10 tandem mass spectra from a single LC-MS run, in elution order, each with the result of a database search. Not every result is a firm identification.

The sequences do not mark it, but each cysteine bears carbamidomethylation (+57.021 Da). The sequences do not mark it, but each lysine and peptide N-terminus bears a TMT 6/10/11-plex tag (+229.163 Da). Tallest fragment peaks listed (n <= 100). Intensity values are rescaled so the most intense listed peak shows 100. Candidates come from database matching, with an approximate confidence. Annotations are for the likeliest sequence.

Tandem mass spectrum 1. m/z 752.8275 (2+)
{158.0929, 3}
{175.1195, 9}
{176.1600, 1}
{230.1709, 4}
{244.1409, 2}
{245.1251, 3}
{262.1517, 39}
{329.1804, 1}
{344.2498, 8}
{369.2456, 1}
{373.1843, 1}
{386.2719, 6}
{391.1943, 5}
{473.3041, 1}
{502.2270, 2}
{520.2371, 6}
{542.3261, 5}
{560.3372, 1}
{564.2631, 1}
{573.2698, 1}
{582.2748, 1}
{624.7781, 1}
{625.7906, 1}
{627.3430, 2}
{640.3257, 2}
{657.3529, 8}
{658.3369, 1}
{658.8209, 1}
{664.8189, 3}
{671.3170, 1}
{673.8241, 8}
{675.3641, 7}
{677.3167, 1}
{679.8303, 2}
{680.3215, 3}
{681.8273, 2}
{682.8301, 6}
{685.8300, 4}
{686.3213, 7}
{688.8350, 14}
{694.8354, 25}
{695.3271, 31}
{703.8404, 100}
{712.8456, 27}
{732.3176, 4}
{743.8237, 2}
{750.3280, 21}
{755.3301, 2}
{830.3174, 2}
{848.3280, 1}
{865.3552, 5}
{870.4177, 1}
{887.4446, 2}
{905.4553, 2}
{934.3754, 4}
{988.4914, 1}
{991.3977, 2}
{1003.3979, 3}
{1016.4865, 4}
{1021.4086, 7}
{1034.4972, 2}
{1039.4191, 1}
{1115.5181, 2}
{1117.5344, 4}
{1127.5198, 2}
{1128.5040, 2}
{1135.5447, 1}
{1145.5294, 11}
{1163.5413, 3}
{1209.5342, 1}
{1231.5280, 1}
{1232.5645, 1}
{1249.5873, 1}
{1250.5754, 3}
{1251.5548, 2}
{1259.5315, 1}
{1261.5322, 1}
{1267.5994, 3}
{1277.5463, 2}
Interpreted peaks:
ion	m/z
prec-98(2+)	703.84
y(2)	262.15
y(6)	750.33
b(8)-98	1145.53
y(1)	175.12
b(4)-98	657.35
y(9)-98	1021.41
b(1)	386.27
y(4)	520.24
y(3)	391.19
b(3)-98	542.33
y(7)	865.36
intact tag	230.17
b(7)-98	1016.49
y(6)-18	732.32
y(8)-98	934.38
y(1)-17	158.09
y(2)-17	245.13
b(6)-98	887.44
b(4)	755.33
prec-18(2+)	743.82
y(2)-18	244.14
y(4)-18	502.23
y(3)-18	373.18
b(9)-98	1232.56
b(2)	473.30
y(7)-17	848.33
b(8)-98(2+)	573.27
Potential peptides:
#1 RSS(ph)DTEEESR, 0.98
Organism: Homo sapiens

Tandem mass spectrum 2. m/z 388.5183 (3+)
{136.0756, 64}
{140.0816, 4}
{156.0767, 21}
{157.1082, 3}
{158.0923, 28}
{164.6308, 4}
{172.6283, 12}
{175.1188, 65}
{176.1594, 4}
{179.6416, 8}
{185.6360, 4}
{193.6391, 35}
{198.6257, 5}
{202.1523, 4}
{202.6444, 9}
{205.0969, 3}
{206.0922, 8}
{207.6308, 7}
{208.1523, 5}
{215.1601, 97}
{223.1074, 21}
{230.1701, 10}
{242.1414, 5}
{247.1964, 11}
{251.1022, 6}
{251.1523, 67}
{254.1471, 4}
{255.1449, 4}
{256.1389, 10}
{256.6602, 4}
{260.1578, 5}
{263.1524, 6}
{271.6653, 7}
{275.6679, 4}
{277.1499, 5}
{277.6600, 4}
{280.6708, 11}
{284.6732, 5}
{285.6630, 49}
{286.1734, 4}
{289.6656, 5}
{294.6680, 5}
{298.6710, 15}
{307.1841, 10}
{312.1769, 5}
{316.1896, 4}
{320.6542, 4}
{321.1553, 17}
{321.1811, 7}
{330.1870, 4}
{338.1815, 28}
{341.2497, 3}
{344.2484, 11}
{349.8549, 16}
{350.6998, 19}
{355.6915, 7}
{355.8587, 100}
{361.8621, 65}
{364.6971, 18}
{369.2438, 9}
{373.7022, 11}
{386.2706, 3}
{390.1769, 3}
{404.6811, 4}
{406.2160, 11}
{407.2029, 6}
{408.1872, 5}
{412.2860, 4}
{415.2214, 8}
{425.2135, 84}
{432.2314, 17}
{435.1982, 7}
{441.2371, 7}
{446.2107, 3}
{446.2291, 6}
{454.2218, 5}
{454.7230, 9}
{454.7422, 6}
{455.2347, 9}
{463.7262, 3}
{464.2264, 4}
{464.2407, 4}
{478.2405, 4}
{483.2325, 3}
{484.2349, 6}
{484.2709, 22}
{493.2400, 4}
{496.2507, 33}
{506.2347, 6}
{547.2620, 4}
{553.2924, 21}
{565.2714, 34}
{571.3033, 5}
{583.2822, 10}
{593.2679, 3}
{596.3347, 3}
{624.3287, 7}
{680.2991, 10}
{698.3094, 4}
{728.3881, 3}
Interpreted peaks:
ion	m/z
prec-98(3+)	355.86
y(3)	425.21
b(2)(2+)	251.15
y(1)	175.12
immonium Y	136.08
b(3)-98(2+)	285.66
b(1)(2+)	193.64
y(5)-98	565.27
y(4)	496.25
y(1)-17	158.09
y(2)	338.18
b(2)-17	484.27
internal-SY-28	223.11
b(5)-98(2+)	364.70
y(2)-17	321.16
intact tag	230.17
y(6)-98	680.30
b(4)-98(2+)	321.18
internal-SY	251.10
y(3)-18	407.20
b(6)-98(2+)	446.23
y(3)-17	408.19
y(4)-18	478.24
b(5)-18(2+)	404.68
b(5)-98	728.39
b(1)	386.27
y(1)-18	157.11
Potential peptides:
#1 RDS(ph)ASYR, 0.99
Organism: Homo sapiens

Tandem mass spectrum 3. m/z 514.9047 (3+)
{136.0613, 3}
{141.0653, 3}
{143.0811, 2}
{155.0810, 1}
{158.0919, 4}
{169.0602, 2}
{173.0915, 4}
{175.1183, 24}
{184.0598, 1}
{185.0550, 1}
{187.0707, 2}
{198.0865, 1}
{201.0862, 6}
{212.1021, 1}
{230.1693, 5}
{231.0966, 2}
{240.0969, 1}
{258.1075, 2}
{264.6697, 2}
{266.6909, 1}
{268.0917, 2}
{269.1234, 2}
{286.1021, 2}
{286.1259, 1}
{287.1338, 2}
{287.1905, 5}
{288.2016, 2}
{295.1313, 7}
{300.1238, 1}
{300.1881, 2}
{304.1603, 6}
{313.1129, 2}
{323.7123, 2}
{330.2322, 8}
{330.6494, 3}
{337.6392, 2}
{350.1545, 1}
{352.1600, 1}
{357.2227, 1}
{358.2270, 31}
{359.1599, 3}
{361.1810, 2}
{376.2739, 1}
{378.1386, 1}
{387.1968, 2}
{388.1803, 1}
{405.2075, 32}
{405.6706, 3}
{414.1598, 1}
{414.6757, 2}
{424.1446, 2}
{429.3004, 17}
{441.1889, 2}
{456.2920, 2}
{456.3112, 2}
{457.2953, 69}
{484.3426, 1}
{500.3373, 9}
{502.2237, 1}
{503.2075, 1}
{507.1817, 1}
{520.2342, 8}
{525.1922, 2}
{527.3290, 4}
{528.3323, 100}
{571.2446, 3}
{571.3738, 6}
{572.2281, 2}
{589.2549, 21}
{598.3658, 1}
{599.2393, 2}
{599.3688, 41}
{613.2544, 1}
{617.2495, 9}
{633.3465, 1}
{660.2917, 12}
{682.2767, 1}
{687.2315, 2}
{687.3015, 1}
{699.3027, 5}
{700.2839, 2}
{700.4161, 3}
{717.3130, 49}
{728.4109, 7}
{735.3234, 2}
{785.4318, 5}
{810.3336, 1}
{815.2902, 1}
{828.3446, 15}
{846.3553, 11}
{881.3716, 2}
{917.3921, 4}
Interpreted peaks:
ion	m/z
b(4)	528.33
b(3)	457.30
y(7)-98	717.31
b(5)	599.37
y(3)	405.21
b(2)	358.23
y(1)	175.12
y(5)-98	589.25
a(3)	429.30
y(6)-98	660.29
y(8)-98	846.36
a(4)	500.34
a(2)	330.23
y(4)	520.23
b(6)	728.41
y(5)-98(2+)	295.13
internal-AE	201.09
a(5)	571.37
y(2)	304.16
b(1)	287.19
b(7)	785.43
intact tag	230.17
internal-AE-28	173.09
y(9)-98	917.39
y(1)-17	158.09
y(6)-98(2+)	330.65
a(6)	700.42
y(7)-98(2+)	359.16
internal-EG-18	169.06
y(5)	687.23
internal-EG	187.07
internal-AA	143.08
y(2)-17	287.13
y(3)-18	387.20
internal-AEG	258.11
internal-TE	231.10
y(4)-18	502.22
y(4)-17	503.21
y(3)-17	388.18
y(7)	815.29
internal-AEG-18	240.10
Potential peptides:
#1 GAVAAEGAS(ph)DTER, 0.99
Organism: Homo sapiens

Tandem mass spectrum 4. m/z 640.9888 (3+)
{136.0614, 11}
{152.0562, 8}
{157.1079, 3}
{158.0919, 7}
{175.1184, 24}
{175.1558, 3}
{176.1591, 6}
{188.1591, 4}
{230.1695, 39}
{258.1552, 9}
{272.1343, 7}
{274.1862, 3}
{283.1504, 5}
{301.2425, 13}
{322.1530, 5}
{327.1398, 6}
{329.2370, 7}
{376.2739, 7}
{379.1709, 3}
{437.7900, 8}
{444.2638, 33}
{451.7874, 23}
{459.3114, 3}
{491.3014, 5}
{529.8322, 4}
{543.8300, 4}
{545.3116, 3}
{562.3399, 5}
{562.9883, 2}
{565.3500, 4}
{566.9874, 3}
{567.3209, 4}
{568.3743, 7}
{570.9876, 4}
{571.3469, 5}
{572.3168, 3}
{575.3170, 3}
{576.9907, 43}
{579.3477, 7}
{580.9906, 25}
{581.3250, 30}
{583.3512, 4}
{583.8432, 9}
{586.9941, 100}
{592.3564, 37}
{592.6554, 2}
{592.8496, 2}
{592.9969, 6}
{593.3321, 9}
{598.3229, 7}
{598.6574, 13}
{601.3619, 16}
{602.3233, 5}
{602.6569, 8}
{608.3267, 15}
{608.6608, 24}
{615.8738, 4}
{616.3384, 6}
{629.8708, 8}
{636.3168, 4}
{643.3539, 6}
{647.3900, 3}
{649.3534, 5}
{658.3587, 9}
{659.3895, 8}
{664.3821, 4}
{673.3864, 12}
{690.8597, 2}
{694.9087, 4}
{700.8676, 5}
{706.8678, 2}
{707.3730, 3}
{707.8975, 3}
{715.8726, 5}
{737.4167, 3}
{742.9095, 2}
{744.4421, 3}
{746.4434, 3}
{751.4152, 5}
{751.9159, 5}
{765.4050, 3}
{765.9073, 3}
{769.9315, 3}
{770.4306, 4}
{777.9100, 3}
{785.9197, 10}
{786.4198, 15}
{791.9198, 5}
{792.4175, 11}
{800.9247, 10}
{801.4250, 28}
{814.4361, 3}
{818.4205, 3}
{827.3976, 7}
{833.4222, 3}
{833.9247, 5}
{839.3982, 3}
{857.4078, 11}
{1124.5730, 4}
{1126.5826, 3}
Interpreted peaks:
ion	m/z
intact tag	230.17
b(2)	444.26
prec-98(3+) M+1	608.66
y(1)	175.12
b(4)(2+)	451.79
prec-98(3+)	608.33
a(1)	301.24
y(2)-64	258.16
b(8)(2+)	629.87
b(1)	329.24
b(7)(2+)	579.35
y(1)-17	158.09
y(2)	322.15
b(11)-98(2+) M+1	751.92
b(11)-98(2+)	751.42
b(9)-98(2+)	664.38
b(6)(2+)	543.83
b(10)-98(2+)	707.90
b(3)	545.31
y(1)-18	157.11
Potential peptides:
#1 VDTKPSATS(ph)SSM(ox)R, 0.55
#2 VDTKPSATSS(ph)SM(ox)R, 0.20
#3 VDTKPSATSSS(ph)M(ox)R, 0.10
#4 VDTKPSAT(ph)SSSM(ox)R, 0.05
Organism: Homo sapiens

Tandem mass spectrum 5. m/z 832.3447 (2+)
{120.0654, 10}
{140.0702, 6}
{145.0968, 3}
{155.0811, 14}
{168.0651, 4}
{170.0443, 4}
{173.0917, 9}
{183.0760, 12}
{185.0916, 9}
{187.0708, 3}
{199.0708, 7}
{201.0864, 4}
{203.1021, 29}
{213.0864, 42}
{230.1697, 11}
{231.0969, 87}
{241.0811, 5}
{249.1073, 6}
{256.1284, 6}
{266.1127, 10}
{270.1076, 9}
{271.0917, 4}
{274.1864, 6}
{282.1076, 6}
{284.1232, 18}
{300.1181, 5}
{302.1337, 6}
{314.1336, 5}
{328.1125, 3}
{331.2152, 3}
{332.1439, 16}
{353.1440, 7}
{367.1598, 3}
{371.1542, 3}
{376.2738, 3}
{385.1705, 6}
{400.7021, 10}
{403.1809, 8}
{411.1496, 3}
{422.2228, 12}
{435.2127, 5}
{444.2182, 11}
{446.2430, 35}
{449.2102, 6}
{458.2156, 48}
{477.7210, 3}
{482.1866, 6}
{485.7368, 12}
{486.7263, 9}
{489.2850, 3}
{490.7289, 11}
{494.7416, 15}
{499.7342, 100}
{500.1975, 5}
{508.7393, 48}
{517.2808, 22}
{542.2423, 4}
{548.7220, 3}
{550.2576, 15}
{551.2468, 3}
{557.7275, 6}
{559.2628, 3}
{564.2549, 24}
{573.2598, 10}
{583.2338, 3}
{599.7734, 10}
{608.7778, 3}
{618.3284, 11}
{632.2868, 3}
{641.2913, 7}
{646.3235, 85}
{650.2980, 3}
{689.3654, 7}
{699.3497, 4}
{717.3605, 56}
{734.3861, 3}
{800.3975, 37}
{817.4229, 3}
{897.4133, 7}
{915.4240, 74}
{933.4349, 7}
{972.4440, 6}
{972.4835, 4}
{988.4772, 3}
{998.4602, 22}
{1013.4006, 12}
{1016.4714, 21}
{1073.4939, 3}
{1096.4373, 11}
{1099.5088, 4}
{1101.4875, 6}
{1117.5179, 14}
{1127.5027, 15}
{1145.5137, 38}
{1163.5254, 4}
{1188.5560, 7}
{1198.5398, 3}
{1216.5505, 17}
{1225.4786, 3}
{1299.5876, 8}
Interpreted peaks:
ion	m/z
y(2)-18	231.10
b(4)	646.32
b(7)-98	915.42
b(5)	717.36
b(9)-98	1145.51
b(6)-98	800.40
b(2)	446.24
b(3)	517.28
b(8)-98	1016.47
internal-TEA-18	284.12
b(10)-98	1216.55
y(3)-18	332.14
internal-AT-18	155.08
internal-AE-18	183.08
b(7)	1013.40
intact tag	230.17
b(8)-18	1096.44
a(4)	618.33
y(1)	120.07
internal-AT	173.09
y(4)-18	403.18
a(5)	689.37
internal-TEA	302.13
y(2)	249.11
internal-AE	201.09
b(5)-18	699.35
b(1)	331.22
internal-DA	187.07
b(9)-18	1225.48
internal-AT-28	145.10
a(3)	489.29
Potential peptides:
#1 TDAEAT(ph)DTEATET, 0.99
Organism: Homo sapiens

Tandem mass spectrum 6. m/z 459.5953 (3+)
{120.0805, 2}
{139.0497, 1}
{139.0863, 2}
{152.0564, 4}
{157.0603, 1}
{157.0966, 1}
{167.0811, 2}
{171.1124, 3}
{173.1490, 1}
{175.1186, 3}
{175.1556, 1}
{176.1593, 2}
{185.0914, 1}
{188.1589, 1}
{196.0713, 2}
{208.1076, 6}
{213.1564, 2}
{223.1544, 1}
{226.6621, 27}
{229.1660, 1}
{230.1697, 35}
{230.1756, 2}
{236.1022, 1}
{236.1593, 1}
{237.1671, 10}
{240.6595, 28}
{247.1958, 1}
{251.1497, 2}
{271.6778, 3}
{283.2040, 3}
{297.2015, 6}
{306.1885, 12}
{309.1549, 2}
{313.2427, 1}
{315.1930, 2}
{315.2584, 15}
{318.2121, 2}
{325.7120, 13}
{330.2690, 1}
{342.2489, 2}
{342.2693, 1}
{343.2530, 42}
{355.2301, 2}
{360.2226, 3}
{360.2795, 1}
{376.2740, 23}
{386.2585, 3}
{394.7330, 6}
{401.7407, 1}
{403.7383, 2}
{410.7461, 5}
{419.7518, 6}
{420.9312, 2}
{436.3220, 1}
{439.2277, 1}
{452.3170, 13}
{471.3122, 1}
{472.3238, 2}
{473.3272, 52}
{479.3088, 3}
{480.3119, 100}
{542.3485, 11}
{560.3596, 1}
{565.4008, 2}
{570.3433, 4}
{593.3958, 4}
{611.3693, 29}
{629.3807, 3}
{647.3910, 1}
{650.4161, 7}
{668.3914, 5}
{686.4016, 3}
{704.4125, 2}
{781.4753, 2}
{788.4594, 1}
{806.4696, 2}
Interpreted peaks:
ion	m/z
b(2)	480.31
y(2)	473.33
b(1)	343.25
intact tag	230.17
b(2)(2+)	240.66
y(1)	376.27
a(1)	315.26
b(4)(2+)	325.71
a(2)	452.32
y(3)-98	542.35
y(2)(2+)	237.17
b(4)	650.42
b(3)(2+)	297.20
b(3)	593.40
y(5)-98	686.40
y(3)-98(2+)	271.68
y(4)-98	629.38
internal-LG	171.11
b(5)-18(2+)	360.22
a(3)	565.40
b(6)-98	806.47
internal-HL	251.15
b(6)-98(2+)	403.74
y(4)-98(2+)	315.19
internal-HL-28	223.15
Potential peptides:
#1 IHLGSS(ph)PK, 0.50
#2 IHLGS(ph)SPK, 0.50
Organism: Homo sapiens

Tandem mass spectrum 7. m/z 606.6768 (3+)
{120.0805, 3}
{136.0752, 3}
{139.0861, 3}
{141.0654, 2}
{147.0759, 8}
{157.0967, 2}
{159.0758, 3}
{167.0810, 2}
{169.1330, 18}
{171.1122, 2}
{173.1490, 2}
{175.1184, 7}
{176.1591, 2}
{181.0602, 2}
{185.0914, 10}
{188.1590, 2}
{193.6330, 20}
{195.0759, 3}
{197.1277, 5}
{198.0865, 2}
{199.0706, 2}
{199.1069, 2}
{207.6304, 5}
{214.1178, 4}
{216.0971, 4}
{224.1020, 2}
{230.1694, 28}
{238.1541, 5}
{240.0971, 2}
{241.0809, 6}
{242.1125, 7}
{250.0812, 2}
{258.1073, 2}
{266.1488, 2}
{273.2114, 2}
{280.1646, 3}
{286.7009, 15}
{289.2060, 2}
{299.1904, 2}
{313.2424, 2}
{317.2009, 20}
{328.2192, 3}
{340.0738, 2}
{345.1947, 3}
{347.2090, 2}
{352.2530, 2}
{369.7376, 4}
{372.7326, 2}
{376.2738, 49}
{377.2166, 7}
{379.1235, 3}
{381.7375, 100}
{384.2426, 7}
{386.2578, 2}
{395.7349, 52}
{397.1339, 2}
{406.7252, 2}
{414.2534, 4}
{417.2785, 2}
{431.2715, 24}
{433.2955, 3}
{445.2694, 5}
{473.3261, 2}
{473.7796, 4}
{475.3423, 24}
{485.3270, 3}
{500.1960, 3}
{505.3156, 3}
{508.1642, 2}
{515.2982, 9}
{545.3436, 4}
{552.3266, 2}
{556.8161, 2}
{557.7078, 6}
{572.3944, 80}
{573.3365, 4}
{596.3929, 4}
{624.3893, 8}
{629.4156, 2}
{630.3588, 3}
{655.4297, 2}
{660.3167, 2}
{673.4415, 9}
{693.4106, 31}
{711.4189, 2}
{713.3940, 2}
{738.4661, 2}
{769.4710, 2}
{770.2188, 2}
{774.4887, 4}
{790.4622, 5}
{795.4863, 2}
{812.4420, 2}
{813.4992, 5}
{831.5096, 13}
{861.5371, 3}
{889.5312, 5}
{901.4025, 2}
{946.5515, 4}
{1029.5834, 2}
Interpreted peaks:
ion	m/z
y(3)	572.39
y(1)	376.27
b(5)-98	693.41
intact tag	230.17
y(2)	475.34
b(1)	317.20
y(3)(2+)	286.70
y(6)	831.51
y(4)	673.44
b(4)	624.39
b(7)-98	889.53
b(6)-98	790.46
y(6)-18	813.50
a(4)	596.39
y(5)	774.49
b(2)	414.25
b(8)-98	946.55
y(4)-18(2+)	328.22
y(8)-18(2+)	505.32
a(1)	289.21
y(4)-18	655.43
a(2)	386.26
Potential peptides:
#1 SPPLS(ph)PVGTTPVK, 0.99
Organism: Homo sapiens

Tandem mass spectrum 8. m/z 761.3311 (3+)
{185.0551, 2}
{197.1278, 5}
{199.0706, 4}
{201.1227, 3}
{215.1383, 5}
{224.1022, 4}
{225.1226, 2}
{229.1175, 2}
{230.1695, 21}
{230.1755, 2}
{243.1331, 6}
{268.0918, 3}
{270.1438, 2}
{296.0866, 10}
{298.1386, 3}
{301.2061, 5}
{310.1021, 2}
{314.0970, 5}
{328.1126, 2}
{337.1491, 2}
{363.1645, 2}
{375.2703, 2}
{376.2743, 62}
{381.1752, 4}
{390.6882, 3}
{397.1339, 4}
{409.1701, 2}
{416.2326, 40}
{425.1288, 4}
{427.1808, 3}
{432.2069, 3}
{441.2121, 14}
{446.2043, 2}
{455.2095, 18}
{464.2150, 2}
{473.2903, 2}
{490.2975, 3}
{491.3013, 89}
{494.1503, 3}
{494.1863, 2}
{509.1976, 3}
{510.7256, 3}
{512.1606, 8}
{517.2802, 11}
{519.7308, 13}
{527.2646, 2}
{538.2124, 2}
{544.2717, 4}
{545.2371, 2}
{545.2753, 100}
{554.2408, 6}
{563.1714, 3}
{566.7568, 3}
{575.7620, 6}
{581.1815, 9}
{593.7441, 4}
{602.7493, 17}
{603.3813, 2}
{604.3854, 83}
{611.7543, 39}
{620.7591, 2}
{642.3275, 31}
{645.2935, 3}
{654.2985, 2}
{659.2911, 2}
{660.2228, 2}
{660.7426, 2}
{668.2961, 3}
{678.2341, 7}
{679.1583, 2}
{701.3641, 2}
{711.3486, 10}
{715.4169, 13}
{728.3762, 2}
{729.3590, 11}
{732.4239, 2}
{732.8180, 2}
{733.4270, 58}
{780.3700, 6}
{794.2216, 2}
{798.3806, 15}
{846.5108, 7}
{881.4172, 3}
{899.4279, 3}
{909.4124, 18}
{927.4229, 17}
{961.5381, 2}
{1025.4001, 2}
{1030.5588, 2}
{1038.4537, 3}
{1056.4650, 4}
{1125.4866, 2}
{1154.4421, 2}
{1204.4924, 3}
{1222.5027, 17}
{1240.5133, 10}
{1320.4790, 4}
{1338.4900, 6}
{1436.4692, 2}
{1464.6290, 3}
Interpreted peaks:
ion	m/z
b(3)	545.28
y(2)	491.30
y(3)	604.39
y(1)	376.27
y(4)	733.43
b(2)	416.23
b(4)	642.33
intact tag	230.17
b(7)-98	927.42
b(6)-98	798.38
y(4)-18	715.42
b(5)	729.36
a(3)	517.28
b(5)-18	711.35
y(5)	846.51
b(10)-98	1338.49
internal-LE	243.13
internal-LE-28	215.14
b(1)	301.21
b(8)-98	1056.47
internal-DL-28	201.12
b(3)-18	527.26
a(5)	701.36
y(7)-98	1030.56
b(7)	1025.40
b(10)	1436.47
b(8)	1154.44
y(6)	961.54
y(2)-18	473.29
internal-LE-18	225.12
internal-DL	229.12
Potential peptides:
#1 ADEPSS(ph)EES(ph)DLEIDK, 0.95

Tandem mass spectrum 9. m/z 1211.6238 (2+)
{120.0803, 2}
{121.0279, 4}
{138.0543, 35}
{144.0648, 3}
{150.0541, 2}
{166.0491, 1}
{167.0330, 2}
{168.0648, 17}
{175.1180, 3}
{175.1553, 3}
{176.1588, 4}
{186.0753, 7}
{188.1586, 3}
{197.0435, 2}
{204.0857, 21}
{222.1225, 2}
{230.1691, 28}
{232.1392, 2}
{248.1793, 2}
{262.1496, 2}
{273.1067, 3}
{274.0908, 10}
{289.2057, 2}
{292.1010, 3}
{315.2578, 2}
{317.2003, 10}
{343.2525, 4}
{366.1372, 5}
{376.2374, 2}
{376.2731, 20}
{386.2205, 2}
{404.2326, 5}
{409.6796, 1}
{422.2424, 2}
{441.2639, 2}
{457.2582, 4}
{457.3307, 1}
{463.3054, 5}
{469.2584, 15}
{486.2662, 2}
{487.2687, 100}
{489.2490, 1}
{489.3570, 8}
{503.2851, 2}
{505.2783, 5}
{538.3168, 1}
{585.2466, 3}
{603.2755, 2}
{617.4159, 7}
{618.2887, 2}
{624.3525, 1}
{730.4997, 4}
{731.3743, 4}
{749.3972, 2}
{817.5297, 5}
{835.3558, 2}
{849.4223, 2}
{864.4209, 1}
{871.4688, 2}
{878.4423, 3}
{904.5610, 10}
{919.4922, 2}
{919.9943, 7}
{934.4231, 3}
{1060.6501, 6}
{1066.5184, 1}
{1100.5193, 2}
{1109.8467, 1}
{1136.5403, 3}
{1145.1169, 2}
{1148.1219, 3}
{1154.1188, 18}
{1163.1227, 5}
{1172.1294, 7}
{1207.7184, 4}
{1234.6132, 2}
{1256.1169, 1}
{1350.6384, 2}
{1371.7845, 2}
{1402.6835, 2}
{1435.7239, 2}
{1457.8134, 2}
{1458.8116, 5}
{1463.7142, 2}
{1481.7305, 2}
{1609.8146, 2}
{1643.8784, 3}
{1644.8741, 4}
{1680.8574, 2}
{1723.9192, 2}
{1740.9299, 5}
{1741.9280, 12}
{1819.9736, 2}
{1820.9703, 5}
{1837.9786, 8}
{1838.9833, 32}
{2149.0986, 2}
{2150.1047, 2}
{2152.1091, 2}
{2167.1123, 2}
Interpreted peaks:
ion	m/z
b(3)-98	487.27
intact tag	230.17
y(1)	376.27
y(6)	904.56
b(1)	317.20
y(2)	489.36
y(15)	1837.98
y(3)	617.42
y(8)	1060.65
b(2)	404.23
y(15)-18 M+1	1820.97
y(14)	1740.93
y(5)	817.53
y(13) M+1	1644.87
y(9)	1207.72
y(4)	730.50
y(13)	1643.88
b(3)	585.25
y(15)(2+)	919.49
y(15)-18	1819.97
y(11)	1457.81
a(1)	289.21
immonium F	120.08
a(2)	376.24
b(2)-18	386.22
Potential peptides:
#1 SST(ph)PPGESYFGVSSLQLK, 0.98
Organism: Homo sapiens

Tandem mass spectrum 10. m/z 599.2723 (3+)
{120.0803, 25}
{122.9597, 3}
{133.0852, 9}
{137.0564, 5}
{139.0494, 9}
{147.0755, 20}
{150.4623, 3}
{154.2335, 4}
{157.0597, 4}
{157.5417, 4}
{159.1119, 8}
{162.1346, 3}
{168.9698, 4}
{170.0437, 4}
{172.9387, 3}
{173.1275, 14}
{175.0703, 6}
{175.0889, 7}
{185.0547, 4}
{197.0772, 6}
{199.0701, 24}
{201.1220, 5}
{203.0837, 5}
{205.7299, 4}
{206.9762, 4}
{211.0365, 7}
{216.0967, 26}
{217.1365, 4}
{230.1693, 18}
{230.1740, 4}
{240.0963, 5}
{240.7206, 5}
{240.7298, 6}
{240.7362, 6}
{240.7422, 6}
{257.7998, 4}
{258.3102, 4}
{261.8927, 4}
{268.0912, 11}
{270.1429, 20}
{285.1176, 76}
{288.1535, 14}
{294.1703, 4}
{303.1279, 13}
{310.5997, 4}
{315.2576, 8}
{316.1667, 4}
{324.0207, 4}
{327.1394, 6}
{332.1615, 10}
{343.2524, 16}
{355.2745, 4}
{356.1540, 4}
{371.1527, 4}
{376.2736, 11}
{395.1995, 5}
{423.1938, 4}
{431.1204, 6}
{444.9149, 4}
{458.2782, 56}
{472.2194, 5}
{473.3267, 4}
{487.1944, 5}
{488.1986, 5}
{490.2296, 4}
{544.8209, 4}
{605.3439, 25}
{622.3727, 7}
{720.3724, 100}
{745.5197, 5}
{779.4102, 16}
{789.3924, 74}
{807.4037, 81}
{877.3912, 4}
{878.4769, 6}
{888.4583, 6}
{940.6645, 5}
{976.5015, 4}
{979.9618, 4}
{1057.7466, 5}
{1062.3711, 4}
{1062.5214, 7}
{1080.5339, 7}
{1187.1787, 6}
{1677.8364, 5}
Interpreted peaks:
ion	m/z
b(4)	720.37
b(5)	807.40
b(5)-18	789.39
b(2)	458.28
y(2)-98	216.10
b(3)	605.34
immonium F	120.08
y(1)	147.08
internal-SSI-18	270.14
intact tag	230.17
b(1)	343.25
a(5)	779.41
internal-SI-28	173.13
internal-SSI	288.15
y(3)-98	303.13
internal-SIM	332.16
a(1)	315.26
b(8)	1080.53
internal-MA-28	175.09
b(8)-18	1062.52
internal-SS	175.07
b(6)-18	888.46
internal-MA	203.08
internal-SI	201.12
internal-SS-18	157.06
internal-IMA	316.17
Potential peptides:
#1 IDFDSVSSIMASS(ph)Q, 0.85
#2 IDFDSVSSIMAS(ph)SQ, 0.10
Organism: Homo sapiens

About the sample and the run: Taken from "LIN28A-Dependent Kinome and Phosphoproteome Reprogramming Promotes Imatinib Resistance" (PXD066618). Origin (species): Homo sapiens. The study compares the proteome and phosphoproteome of the K562 chronic myeloid leukemia cell line with an imatinib-resistant derivative (ImR), cultured with or without imatinib, to find mediators of tyrosine kinase inhibitor resistance. Further TMT plexes compare ImR cells with LIN28A shRNA knockdown against scrambled control, and K562 cells overexpressing LIN28A against empty vector. Each run is a high-pH fraction of one multiplexed TMT-11plex pool, so conditions are mixed within each run. Sample conditions: material: cells; medium: IMDM with GlutaMAX and 10% fetal bovine serum; extract: pSer/pThr phosphopeptides (Ti4+-IMAC). Enzyme used for proteolysis: trypsin. For these measurements the instrument was Q Exactive Plus and fragmentation was done by HCD.